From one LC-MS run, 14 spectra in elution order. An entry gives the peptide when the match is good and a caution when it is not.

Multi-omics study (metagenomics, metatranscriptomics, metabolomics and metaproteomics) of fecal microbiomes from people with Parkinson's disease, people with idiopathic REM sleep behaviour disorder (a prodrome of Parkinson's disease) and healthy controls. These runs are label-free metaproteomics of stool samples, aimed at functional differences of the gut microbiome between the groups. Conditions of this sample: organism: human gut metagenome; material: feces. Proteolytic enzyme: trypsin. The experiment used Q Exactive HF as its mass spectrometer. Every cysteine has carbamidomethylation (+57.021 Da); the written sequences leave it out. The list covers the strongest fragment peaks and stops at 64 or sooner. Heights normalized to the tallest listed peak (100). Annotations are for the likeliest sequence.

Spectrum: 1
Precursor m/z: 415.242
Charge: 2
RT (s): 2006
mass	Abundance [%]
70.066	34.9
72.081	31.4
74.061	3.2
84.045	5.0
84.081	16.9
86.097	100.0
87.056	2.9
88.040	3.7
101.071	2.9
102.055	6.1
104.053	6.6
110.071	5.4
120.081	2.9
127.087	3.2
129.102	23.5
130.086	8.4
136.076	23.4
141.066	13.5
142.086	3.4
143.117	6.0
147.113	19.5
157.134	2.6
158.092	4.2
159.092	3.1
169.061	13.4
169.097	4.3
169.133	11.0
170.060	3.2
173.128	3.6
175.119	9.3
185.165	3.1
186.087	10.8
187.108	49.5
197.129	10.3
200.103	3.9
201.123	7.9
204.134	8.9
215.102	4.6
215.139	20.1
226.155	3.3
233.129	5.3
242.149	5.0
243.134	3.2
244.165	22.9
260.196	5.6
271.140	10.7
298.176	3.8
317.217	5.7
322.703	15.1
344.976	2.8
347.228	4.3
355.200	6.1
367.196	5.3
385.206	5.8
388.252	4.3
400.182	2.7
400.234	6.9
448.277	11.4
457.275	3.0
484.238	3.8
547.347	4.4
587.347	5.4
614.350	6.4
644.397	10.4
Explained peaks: 84.045 (imm E-H2O) | 84.081 (imm K-NH3) | 86.097 (imm L/I) | 102.055 (imm E) | 129.102 (y1-H2O) | 130.086 (y1-NH3) | 147.113 (y1) | 187.108 (y2-NH3) | 200.103 (int. GAA) | 204.134 (y2) | 215.139 (a2) | 242.149 (int. AIG) | 243.134 (b2) | 271.140 (int. GAAA) | 317.217 (y3) | 388.252 (y4) | 587.347 (y7)
Proposed peptide: LEGAAAIGK
Est. probability: 90%

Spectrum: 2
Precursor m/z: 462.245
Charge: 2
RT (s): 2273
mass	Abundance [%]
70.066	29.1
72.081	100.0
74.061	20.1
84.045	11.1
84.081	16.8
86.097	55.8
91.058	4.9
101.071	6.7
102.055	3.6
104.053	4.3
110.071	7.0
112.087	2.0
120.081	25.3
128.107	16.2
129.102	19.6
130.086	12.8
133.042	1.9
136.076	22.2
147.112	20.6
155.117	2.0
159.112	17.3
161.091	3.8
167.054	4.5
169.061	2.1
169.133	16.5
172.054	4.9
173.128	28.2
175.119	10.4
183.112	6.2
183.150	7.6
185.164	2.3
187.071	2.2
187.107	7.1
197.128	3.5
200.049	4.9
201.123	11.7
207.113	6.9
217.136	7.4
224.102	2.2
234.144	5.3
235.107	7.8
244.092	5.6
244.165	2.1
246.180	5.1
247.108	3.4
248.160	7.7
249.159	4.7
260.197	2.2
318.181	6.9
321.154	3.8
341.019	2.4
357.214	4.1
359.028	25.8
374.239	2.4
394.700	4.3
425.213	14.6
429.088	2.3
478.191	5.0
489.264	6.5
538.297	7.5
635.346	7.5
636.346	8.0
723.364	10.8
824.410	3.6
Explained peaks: 72.081 (imm V) | 74.061 (imm T) | 84.045 (imm Q-NH3) | 84.081 (imm K-NH3) | 101.071 (imm Q) | 120.081 (imm F) | 129.102 (y1-H2O) | 130.086 (y1-NH3) | 147.112 (y1) | 173.128 (a2) | 183.112 (b2-H2O) | 201.123 (b2) | 246.180 (y2) | 357.214 (y3-NH3) | 374.239 (y3) | 478.191 (int. SFDQ) | 489.264 (y4) | 723.364 (y6) | 824.410 (y7)
Proposed peptide: VTSFDQVK
Est. probability: 98%

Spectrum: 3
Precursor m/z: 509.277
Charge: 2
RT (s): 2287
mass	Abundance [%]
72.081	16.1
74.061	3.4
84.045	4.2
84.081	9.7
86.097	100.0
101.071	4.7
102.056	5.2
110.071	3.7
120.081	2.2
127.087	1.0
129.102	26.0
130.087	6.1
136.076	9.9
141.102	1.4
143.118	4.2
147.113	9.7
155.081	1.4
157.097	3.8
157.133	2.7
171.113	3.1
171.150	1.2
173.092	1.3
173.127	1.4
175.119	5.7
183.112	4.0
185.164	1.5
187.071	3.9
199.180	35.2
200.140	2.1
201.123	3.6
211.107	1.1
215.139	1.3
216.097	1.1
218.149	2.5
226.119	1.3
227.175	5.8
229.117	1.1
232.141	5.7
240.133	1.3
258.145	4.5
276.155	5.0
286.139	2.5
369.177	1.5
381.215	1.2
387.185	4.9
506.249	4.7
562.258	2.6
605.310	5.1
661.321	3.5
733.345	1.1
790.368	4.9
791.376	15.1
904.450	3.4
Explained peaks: 72.081 (imm V) | 74.061 (imm T) | 84.045 (imm E-H2O) | 84.081 (imm K-NH3) | 86.097 (imm L/I) | 102.056 (imm E) | 129.102 (y1-H2O) | 130.087 (y1-NH3) | 143.118 (int. IG-CO) | 147.113 (y1) | 171.113 (int. IG) | 173.127 (int. VT-CO) | 183.112 (int. VT-H2O) | 187.071 (int. GE) | 199.180 (a2) | 201.123 (int. VT) | 211.107 (int. EV-H2O) | 227.175 (b2) | 229.117 (int. EV) | 258.145 (y2-H2O) | 276.155 (y2) | 286.139 (int. GEV) | 387.185 (y3-H2O) | 506.249 (y4) | 605.310 (y5) | 791.376 (y7) | 904.450 (y8)
Proposed peptide: IIGEVTEEK
Est. probability: 95%

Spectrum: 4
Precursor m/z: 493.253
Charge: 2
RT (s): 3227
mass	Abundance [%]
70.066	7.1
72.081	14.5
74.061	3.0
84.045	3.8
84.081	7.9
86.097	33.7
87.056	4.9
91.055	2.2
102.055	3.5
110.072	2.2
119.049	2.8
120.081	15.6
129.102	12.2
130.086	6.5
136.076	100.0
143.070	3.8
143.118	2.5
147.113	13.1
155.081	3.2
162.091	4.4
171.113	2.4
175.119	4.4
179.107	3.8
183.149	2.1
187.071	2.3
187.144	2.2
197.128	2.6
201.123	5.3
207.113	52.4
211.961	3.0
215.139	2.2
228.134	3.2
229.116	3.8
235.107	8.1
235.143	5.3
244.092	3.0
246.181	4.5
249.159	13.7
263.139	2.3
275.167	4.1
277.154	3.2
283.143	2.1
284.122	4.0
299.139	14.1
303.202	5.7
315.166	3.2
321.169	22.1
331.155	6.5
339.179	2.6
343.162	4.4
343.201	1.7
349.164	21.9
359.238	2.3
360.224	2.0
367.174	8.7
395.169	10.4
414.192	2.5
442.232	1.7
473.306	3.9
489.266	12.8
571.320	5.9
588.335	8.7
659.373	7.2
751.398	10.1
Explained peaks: 72.081 (imm V) | 84.081 (imm K-NH3) | 86.097 (imm L/I) | 87.056 (imm N) | 129.102 (y1-H2O) | 130.086 (y1-NH3) | 136.076 (imm Y) | 147.113 (y1) | 246.181 (y2) | 299.139 (a2) | 343.162 (int. DLN) | 343.201 (y3-NH3) | 360.224 (y3) | 414.192 (int. ADLN) | 442.232 (int. DLNV) | 473.306 (y4) | 588.335 (y5) | 659.373 (y6)
Proposed peptide: YYADLNVK
Est. probability: 95%

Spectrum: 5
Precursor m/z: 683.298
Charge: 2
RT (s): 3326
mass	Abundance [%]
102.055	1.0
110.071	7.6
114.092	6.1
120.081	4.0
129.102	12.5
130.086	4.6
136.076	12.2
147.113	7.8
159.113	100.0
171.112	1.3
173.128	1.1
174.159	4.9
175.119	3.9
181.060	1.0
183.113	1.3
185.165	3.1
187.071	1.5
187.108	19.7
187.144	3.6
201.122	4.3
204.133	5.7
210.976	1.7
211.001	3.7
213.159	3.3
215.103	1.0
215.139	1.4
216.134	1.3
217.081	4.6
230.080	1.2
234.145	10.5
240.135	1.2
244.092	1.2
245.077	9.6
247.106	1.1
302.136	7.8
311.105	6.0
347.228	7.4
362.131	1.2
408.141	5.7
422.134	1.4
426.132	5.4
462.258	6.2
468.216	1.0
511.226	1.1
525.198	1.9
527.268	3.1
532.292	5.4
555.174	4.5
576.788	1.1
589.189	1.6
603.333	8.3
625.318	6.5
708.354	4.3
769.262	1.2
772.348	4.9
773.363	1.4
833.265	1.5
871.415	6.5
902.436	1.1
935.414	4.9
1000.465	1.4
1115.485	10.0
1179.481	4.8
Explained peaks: 102.055 (imm E) | 129.102 (y1-H2O) | 130.086 (y1-NH3) | 136.076 (imm Y) | 147.113 (y1) | 159.113 (a2) | 173.128 (int. IS-CO) | 183.113 (int. IS-H2O) | 187.108 (b2) | 201.122 (int. IS) | 215.103 (int. VD) | 216.134 (y2-H2O) | 217.081 (int. DE-CO) | 234.145 (y2) | 245.077 (int. DE) | 302.136 (b3) | 311.105 (int. YM(+15.99)) | 347.228 (y3) | 408.141 (int. DEY) | 426.132 (int. M(+15.99)YD) | 462.258 (y4) | 468.216 (y7++) | 555.174 (int. DEYM(+15.99)) | 589.189 (int. YM(+15.99)YD) | 625.318 (y5) | 708.354 (y6-CH4SO) | 772.348 (y6) | 773.363 (y6 isotope) | 871.415 (y7-CH4SO) | 935.414 (y7) | 1000.465 (y8-CH4SO) | 1115.485 (y9-CH4SO) | 1179.481 (y9)
Proposed peptide: SVDEYM(+15.99)YDISK
Est. probability: 99%

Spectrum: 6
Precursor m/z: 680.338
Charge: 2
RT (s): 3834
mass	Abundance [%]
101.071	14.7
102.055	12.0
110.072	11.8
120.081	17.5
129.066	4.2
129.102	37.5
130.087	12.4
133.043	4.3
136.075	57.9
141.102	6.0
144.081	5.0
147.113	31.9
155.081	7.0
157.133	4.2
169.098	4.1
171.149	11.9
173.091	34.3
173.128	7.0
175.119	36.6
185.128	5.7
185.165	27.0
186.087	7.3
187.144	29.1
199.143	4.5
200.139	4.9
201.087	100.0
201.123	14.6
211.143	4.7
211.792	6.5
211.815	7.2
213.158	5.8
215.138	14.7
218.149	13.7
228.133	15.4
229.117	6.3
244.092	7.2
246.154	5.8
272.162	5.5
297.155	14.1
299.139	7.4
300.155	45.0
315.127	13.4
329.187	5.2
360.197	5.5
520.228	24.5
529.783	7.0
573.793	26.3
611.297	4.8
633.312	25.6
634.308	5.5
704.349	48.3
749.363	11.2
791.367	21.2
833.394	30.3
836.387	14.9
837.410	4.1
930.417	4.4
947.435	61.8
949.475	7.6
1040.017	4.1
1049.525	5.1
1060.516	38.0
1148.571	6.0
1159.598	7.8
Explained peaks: -
Proposed peptide: not identified

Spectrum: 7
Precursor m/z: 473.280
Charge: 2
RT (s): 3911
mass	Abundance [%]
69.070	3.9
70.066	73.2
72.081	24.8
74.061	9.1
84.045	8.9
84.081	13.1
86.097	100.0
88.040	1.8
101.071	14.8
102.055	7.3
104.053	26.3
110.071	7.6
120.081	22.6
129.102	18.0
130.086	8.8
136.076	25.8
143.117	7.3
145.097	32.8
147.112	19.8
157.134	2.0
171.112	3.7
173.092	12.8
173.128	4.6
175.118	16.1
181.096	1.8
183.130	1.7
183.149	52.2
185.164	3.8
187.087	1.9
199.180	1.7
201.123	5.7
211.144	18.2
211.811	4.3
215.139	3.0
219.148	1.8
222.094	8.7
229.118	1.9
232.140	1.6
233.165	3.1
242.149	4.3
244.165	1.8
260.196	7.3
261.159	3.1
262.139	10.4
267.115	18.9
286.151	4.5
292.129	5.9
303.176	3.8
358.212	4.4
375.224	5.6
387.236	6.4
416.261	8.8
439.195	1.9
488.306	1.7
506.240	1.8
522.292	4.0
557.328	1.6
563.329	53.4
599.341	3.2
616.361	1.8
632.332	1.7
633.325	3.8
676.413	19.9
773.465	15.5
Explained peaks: 70.066 (imm P) | 74.061 (a1) | 84.045 (imm Q-NH3) | 86.097 (imm L/I) | 101.071 (imm Q) | 120.081 (imm F) | 145.097 (a2) | 173.092 (b2) | 175.118 (y1) | 183.149 (int. PI-CO) | 211.144 (int. PI) | 233.165 (int. IF-CO) | 242.149 (a3) | 261.159 (int. IF) | 286.151 (y2-NH3) | 303.176 (y2) | 358.212 (int. PIF) | 387.236 (y6++) | 416.261 (y3) | 563.329 (y4) | 676.413 (y5) | 773.465 (y6)
Proposed peptide: TAPIFLQR
Est. probability: 95%

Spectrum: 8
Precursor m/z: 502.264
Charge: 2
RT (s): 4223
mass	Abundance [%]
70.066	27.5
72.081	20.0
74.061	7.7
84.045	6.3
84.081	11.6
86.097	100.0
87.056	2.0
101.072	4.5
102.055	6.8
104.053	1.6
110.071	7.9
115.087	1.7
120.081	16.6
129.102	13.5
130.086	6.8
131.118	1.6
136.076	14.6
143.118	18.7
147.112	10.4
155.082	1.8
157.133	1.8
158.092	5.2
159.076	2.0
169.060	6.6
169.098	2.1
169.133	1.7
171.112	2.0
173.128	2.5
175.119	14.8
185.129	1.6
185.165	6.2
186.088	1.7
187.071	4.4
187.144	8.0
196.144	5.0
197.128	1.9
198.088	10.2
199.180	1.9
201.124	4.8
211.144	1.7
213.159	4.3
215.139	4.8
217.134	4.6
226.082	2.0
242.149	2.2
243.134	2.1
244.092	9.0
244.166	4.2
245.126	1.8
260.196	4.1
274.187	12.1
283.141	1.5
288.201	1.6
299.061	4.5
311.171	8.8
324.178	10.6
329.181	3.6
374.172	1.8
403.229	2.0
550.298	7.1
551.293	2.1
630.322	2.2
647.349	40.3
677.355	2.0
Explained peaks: 70.066 (imm P) | 72.081 (imm V) | 84.045 (imm E-H2O) | 86.097 (imm L/I) | 102.055 (a1) | 120.081 (imm F) | 143.118 (int. GI-CO) | 158.092 (y1-NH3) | 159.076 (a2) | 169.060 (b2-H2O) | 171.112 (int. GI) | 175.119 (y1) | 187.071 (b2) | 211.144 (int. IP) | 217.134 (int. PF-CO) | 226.082 (b3-H2O) | 244.092 (b3) | 245.126 (int. PF) | 274.187 (y2) | 324.178 (y5++) | 374.172 (int. PFE) | 403.229 (y3) | 550.298 (y4) | 551.293 (y4 isotope) | 630.322 (y5-NH3) | 647.349 (y5)
Proposed peptide: EGGIPFEVR
Est. probability: 95%

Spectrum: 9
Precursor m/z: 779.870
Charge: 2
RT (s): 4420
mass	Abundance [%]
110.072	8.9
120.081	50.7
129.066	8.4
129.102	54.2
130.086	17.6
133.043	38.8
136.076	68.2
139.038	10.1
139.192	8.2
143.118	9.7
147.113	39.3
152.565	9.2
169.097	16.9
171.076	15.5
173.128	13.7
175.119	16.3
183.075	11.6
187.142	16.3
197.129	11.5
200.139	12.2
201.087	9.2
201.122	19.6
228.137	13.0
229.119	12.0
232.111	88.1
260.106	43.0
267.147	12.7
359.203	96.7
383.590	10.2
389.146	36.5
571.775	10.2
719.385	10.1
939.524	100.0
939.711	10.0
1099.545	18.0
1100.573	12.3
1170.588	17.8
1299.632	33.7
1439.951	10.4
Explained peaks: 133.043 (a1) | 175.119 (y1) | 183.075 (int. EA-H2O) | 201.087 (int. EA) | 201.122 (int. VE-CO) | 229.119 (int. VE) | 232.111 (a2) | 260.106 (b2) | 359.203 (y3) | 389.146 (b3) | 939.524 (y8) | 1099.545 (y9) | 1170.588 (y10) | 1299.632 (y11)
Proposed peptide: CVEACPEQLIPSR
Est. probability: 95%

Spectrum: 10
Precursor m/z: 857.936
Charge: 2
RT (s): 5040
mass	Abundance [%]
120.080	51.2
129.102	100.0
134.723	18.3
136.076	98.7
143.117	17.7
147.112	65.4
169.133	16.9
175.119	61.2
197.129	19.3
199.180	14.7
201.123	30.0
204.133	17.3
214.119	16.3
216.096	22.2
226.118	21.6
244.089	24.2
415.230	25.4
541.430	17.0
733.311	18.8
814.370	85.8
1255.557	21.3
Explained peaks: -
Proposed peptide: no reliable match

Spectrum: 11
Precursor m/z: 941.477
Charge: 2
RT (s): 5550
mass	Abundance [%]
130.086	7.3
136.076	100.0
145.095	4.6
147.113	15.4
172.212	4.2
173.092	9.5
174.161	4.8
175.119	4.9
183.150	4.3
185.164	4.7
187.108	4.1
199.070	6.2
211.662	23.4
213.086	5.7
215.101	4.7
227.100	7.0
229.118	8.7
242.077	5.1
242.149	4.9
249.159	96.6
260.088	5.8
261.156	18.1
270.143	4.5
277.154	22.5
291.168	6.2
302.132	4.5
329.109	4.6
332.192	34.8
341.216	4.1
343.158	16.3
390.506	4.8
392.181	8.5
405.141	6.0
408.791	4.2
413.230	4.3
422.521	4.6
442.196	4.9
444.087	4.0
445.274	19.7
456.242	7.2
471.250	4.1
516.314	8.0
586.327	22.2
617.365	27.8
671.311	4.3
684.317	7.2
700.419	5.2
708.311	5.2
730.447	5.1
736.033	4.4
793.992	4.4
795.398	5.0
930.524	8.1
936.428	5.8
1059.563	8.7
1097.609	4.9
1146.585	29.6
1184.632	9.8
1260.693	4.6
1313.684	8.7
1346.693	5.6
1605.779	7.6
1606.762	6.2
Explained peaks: -
Proposed peptide: none found

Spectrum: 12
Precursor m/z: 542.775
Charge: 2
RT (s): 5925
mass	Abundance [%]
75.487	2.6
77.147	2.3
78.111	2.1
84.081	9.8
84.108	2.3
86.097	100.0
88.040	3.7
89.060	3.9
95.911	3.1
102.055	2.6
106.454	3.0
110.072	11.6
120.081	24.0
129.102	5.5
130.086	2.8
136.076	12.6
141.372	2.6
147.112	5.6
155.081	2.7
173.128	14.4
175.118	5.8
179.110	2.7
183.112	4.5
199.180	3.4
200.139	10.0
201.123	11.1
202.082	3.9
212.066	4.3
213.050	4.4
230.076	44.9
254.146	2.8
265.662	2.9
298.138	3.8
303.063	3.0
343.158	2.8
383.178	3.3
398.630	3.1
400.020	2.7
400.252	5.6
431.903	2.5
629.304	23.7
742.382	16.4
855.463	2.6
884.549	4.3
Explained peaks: 86.097 (imm L/I) | 88.040 (a1) | 120.081 (imm F) | 136.076 (imm Y) | 173.128 (int. LS-CO) | 175.118 (y1) | 183.112 (int. LS-H2O) | 201.123 (int. LS) | 202.082 (a2) | 212.066 (b2-H2O) | 213.050 (b2-NH3) | 230.076 (b2) | 343.158 (b3) | 629.304 (y5) | 742.382 (y6) | 855.463 (y7)
Proposed peptide: DNLLSYFGR
Est. probability: 80%

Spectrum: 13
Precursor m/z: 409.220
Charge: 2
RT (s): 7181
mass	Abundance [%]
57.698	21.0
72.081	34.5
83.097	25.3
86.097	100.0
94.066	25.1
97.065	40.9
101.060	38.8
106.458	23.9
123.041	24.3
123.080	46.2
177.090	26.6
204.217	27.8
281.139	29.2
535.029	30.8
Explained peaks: 86.097 (imm L/I) | 177.090 (y2)
Proposed peptide: IFSRHGT
Est. probability: 60%

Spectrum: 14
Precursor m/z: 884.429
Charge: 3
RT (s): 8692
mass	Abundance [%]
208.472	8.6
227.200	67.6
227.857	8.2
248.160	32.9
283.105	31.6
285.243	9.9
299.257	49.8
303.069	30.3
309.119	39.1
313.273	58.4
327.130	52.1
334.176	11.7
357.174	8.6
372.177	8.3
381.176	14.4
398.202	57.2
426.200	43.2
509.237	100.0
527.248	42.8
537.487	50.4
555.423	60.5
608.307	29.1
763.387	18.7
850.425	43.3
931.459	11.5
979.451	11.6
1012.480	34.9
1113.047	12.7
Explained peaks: -
Proposed peptide: unidentified